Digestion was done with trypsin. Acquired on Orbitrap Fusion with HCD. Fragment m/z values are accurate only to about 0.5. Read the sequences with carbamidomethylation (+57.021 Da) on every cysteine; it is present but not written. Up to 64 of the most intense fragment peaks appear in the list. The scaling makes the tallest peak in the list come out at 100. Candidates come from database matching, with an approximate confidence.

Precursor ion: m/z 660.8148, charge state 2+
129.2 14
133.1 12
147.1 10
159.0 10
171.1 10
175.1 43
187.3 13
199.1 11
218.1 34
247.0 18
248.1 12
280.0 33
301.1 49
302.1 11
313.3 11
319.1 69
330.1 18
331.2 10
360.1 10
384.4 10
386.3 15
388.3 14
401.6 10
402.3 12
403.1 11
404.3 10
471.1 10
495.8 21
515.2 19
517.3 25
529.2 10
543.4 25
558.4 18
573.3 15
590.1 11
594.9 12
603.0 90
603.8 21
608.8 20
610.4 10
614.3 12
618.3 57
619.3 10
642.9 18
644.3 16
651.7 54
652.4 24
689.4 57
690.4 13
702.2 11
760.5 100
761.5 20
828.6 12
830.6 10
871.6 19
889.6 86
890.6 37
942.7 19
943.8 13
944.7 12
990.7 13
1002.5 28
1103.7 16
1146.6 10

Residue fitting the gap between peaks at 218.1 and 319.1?
The step is 101.0; threonine (T) has residue mass 101.0 and matches it.

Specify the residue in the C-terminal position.
Residue: arginine (R).

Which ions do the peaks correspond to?
  133.1 a1
  175.1 y1
  218.1 b2
  301.1 b3-H2O
  319.1 b3
  388.3 y4
  517.3 y5
  543.4 b5-H2O or y11-H2O++
  614.3 b6-H2O
  618.3 y6
  619.3 y6 M+1
  651.7 precursor-H2O++
  689.4 y7
  690.4 y7 M+1
  760.5 y8
  761.5 y8 M+1
  889.6 y9
  890.6 y9 M+1
  1002.5 y10
  1103.7 y11
  1146.6 b12

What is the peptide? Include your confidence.
CGTLEAATEAAAR
Probability: 99%
Other possibilities: -

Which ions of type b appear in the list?
b2, b3 and b12.

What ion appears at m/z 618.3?
Peak m/z 618.3 -> y6: the last 6 residues (TEAAAR), charge 1+.

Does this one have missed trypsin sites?
No missed cleavages.

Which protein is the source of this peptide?
UDP-N-acetylmuramoylalanine--D-glutamate ligase (murD, A0A2N9AIS7), residues 399 to 411.